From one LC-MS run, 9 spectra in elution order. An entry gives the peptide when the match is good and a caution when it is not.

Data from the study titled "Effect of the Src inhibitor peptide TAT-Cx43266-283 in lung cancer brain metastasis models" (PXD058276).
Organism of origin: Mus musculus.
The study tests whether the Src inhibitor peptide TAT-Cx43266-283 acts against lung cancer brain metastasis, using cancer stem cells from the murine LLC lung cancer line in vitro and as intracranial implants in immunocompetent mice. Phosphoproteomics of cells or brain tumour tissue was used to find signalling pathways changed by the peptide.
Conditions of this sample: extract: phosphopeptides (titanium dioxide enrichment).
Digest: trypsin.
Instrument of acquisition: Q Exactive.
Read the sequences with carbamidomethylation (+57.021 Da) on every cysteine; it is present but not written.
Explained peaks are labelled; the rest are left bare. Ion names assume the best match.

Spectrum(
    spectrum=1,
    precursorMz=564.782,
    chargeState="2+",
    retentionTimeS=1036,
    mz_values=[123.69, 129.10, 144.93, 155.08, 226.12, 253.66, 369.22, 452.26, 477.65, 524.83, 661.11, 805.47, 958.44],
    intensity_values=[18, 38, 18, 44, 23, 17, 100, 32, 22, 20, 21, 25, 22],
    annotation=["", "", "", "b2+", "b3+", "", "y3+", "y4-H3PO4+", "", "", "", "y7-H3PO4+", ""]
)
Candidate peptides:
1) GPAPQKT(+79.97)PPR	90%
Share of listed intensity explained: 56%
Organism: Mus musculus
Residues whose order the peaks leave open: G1-P2, P4-T7, P8-R10

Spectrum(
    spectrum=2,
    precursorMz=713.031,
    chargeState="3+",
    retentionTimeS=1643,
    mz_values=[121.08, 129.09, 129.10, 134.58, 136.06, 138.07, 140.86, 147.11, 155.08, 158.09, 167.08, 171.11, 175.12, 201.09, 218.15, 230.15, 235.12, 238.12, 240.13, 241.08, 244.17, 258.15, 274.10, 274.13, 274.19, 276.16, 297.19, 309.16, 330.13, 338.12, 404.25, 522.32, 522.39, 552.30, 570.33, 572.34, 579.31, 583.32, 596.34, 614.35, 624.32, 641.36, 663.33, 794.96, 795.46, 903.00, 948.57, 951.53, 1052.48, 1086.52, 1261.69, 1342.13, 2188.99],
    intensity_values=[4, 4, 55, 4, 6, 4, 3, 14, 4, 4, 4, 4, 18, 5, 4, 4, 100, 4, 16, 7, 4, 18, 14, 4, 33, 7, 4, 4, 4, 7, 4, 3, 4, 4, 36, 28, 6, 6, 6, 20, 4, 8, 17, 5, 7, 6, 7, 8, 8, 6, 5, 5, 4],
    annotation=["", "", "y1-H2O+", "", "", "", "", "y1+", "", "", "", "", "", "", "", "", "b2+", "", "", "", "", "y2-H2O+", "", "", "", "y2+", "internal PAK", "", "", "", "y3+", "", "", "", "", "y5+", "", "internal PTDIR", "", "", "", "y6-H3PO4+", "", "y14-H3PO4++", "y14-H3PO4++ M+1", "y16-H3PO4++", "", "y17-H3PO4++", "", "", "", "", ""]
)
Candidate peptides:
1) HPTDIRPPEQVKS(+79.97)PAKEK	90%
Share of listed intensity explained: 47%
Organism: Mus musculus
Residues whose order the peaks leave open: H1-P2, T3-S13, P14-A15

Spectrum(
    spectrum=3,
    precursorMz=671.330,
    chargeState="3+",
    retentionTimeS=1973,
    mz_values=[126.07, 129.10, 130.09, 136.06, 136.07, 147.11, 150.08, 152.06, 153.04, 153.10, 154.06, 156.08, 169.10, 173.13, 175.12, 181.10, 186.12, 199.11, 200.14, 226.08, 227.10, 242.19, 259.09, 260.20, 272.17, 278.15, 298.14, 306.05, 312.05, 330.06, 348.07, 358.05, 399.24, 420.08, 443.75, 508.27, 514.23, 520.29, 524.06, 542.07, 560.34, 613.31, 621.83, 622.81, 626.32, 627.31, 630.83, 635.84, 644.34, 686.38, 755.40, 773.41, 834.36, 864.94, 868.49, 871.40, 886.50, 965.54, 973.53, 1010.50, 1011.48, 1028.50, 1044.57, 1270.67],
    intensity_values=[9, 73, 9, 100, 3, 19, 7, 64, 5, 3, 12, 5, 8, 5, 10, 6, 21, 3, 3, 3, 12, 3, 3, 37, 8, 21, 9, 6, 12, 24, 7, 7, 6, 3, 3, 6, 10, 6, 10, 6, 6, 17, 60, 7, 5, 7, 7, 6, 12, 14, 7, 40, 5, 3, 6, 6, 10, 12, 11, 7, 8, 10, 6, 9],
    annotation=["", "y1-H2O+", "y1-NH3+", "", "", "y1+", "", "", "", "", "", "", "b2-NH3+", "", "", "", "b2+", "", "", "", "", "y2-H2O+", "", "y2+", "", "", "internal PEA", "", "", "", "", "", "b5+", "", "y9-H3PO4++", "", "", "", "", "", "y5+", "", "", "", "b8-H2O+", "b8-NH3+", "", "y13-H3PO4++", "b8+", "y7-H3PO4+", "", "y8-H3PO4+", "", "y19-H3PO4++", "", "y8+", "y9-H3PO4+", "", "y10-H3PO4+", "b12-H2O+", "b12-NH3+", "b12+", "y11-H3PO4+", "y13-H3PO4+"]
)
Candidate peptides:
1) GKGGVTGSPEASISGS(+79.97)KGDLK	90%
2) GKGGVTGSPEASIS(+79.97)GSKGDLK	5%
Too few site-determining ions to place the modification firmly.
Share of listed intensity explained: 41%
Organism: Mus musculus
Residues whose order the peaks leave open: G1-K2, G3-V5, T6-S8, P9-S12, S14-S16, K17-D19

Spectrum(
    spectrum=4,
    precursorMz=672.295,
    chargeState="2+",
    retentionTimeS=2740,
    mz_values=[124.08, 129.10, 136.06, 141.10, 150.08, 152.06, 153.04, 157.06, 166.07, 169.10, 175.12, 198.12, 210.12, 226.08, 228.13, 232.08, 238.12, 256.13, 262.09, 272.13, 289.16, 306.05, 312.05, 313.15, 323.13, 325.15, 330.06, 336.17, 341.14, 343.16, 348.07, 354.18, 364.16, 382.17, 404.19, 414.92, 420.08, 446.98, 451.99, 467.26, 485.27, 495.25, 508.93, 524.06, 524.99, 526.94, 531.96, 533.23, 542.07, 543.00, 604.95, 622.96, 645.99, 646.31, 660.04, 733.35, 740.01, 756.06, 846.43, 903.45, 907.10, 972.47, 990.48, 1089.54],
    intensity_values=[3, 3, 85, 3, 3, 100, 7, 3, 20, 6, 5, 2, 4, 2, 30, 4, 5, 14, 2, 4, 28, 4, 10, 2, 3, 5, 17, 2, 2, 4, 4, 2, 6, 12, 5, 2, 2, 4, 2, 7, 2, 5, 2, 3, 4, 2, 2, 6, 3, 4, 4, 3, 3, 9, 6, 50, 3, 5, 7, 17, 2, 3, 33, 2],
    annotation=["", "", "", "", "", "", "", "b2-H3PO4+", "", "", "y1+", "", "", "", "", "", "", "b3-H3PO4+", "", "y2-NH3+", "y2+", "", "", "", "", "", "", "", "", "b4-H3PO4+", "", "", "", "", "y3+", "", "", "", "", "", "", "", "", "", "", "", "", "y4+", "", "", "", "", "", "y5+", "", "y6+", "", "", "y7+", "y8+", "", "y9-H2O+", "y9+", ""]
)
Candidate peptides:
1) SS(+79.97)VSGISLEDNR	55%
2) S(+79.97)SVSGISLEDNR	40%
Too few site-determining ions to place the modification firmly.
Organism: Mus musculus

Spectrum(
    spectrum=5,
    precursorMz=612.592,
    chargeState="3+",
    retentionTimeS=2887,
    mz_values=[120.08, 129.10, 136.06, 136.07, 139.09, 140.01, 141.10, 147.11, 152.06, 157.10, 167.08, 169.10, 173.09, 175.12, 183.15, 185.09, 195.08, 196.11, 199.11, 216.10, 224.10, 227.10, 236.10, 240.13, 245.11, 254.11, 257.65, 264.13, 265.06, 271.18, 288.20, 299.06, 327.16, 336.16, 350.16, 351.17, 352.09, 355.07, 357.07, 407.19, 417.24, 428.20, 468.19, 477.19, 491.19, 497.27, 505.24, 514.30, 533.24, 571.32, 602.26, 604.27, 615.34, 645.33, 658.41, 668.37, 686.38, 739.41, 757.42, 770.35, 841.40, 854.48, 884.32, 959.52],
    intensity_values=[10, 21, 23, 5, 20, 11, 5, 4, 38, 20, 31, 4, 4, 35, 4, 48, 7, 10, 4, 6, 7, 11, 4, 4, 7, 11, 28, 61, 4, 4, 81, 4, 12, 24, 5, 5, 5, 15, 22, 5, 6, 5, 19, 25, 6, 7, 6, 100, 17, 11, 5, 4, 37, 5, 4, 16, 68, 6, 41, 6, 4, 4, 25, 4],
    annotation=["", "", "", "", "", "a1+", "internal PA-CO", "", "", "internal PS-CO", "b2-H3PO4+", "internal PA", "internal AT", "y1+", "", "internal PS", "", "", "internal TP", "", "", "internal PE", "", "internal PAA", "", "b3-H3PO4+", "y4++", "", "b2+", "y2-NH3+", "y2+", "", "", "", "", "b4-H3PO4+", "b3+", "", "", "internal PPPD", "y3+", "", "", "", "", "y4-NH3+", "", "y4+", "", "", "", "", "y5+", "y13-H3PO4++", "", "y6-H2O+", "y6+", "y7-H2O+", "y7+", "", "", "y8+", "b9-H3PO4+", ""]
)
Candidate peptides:
1) S(+79.97)PSPPPDGS(+79.97)PAATPEIR	65%
2) SPS(+79.97)PPPDGS(+79.97)PAATPEIR	35%
Too few site-determining ions to place the modification firmly.
Organism: Mus musculus

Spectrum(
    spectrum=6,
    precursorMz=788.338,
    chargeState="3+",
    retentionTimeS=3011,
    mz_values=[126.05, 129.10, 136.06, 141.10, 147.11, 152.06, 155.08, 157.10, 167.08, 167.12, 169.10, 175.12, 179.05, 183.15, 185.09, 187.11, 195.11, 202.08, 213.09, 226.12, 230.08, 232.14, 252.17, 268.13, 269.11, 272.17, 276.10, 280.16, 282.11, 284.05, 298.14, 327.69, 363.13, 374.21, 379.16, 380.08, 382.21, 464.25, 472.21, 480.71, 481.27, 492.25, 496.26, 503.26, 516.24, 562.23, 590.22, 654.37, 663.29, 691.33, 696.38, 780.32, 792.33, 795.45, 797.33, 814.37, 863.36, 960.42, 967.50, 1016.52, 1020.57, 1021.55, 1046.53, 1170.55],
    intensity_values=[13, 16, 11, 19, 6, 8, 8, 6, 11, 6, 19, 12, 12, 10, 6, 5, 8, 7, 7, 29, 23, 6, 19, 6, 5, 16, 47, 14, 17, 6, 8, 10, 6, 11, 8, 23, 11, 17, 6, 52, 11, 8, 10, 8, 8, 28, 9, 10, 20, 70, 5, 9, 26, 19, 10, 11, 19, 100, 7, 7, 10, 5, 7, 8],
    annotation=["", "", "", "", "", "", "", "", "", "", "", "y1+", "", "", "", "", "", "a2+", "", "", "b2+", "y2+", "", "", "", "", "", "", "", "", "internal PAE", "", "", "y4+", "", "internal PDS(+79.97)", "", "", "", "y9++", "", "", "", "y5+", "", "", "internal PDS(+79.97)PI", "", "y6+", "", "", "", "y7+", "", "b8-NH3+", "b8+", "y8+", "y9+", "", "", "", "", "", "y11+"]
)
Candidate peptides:
1) DNLGNSNVPDS(+79.97)PIPAECEAAGR	98%
Share of listed intensity explained: 37%
Organism: Mus musculus
Residues whose order the peaks leave open: D1-N2, L3-V8, P9-S11, P12-I13

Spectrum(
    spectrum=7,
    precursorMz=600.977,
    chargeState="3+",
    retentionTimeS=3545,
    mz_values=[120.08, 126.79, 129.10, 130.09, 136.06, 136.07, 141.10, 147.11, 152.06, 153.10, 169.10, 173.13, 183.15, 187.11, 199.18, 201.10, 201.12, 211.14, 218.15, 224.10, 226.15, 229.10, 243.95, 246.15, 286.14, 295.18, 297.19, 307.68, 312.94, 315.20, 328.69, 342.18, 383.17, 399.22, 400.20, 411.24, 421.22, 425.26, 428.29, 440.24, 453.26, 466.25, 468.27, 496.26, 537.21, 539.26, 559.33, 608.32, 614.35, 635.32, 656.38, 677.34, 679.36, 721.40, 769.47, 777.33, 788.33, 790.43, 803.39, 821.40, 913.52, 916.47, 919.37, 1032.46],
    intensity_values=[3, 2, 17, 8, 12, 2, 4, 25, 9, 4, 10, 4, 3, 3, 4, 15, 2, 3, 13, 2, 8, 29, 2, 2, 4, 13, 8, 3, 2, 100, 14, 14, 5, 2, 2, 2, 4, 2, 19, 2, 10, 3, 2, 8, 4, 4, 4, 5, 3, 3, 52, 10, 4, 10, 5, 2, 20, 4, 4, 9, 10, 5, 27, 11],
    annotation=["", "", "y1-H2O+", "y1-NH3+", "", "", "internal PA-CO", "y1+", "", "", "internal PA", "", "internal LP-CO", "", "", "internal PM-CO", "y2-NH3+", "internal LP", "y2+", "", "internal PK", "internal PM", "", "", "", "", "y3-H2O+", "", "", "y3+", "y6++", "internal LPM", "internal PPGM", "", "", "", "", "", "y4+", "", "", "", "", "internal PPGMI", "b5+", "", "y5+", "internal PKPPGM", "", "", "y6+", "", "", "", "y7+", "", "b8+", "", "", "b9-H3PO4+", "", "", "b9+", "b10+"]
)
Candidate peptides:
1) GSS(+79.97)PKPPGMILPMIPAK	80%
2) GS(+79.97)SPKPPGMILPMIPAK	15%
Too few site-determining ions to place the modification firmly.
Organism: Mus musculus

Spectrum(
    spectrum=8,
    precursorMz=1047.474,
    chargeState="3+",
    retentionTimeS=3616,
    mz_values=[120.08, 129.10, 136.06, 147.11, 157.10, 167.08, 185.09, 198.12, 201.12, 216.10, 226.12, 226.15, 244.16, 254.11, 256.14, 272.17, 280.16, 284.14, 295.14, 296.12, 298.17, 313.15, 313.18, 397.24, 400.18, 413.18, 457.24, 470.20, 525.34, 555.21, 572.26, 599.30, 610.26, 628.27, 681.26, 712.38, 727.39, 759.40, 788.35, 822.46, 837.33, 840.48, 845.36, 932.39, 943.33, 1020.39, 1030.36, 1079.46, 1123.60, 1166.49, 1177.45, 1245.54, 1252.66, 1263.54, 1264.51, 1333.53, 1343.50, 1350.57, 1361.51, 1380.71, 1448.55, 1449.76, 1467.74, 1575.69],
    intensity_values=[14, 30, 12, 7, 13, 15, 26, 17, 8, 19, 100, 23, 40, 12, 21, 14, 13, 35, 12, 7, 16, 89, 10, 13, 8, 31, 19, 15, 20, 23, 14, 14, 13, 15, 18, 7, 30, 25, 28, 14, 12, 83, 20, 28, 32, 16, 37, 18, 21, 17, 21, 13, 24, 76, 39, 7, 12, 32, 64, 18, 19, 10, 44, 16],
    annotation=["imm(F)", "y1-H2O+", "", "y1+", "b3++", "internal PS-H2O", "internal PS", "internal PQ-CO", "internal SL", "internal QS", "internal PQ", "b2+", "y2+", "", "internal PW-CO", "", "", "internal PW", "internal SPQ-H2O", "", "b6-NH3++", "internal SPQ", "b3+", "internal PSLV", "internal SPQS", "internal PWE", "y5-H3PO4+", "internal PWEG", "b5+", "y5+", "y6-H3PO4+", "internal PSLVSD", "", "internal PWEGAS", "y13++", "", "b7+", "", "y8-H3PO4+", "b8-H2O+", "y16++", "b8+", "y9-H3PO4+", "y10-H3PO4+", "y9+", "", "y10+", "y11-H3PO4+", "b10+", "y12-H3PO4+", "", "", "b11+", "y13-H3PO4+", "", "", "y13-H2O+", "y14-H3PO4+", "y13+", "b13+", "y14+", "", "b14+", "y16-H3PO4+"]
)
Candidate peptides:
1) KPSLVSDLPWEGASPQSPSFSGSEDSGS(+79.97)PK	75%
2) KPSLVSDLPWEGASPQSPSFSGSEDS(+79.97)GSPK	20%
Too few site-determining ions to place the modification firmly.
Organism: Mus musculus

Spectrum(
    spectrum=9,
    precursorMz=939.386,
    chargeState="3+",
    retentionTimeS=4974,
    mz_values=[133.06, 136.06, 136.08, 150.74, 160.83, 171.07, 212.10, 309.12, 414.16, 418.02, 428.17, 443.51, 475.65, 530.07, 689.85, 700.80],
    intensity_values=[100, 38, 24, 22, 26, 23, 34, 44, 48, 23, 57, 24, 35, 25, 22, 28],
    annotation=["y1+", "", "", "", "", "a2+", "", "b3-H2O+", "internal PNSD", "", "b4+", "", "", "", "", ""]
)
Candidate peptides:
1) (-17.03)-QSQTSSSDTPAS(+79.97)PVSSSTPNSDIMDIN	15%
2) (-17.03)-QSQTSSSDTPASPVSSST(+79.97)PNSDIMDIN	10%
3) (-17.03)-QSQTSSSDT(+79.97)PASPVSSSTPNSDIMDIN	10%
4) (-17.03)-QSQTSSSDTPASPVSSSTPNS(+79.97)DIMDIN	5%
5) none of these	60%
Too few site-determining ions to place the modification firmly.